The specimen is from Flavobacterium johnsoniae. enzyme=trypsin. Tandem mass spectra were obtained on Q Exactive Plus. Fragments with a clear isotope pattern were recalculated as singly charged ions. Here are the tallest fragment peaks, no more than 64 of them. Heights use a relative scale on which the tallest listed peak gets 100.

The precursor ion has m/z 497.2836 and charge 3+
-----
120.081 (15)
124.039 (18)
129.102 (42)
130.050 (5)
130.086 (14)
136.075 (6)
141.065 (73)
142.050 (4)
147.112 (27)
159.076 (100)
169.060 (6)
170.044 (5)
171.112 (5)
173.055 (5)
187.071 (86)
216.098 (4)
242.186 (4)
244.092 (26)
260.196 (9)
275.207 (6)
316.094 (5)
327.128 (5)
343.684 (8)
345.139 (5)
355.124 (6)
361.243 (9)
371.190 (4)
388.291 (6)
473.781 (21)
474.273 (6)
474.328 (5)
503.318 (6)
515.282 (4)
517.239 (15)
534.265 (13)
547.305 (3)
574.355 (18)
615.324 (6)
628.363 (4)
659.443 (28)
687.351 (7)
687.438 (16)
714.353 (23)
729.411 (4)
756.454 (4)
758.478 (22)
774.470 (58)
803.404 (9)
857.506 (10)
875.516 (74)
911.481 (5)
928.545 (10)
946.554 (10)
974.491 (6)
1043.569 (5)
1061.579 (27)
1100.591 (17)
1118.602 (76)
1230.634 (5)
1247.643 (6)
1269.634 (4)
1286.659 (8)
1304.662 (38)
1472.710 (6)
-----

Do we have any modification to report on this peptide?
None to report.

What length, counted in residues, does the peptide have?
13 residues long.

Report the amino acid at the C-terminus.
K = lysine.

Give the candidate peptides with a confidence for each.
KQYNPTAIADLKK
How sure: near certain, 99%

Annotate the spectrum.
y1-H2O at 129.10, y1 at 147.11, b6-H2O at 714.35, y7 at 758.48, y5 at 574.36, y6 at 687.44, b4-NH3 at 517.24, b2-H2O²⁺ at 120.08, y1-NH3 at 130.09, b4 at 534.27, b7 at 803.40, Imm-Y at 136.08, y2 at 275.21, y3 at 388.29, y4 at 503.32

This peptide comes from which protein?
Endothelin-converting enzyme/putative endopeptidase (SAMN05444388_108136, A0A1M5RHI3), residues 263 to 275.

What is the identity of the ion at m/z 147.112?
Identity of m/z 147.112: y1 - the last residue (K), charge 1+.

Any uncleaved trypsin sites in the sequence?
n = 2; after K1 and K12.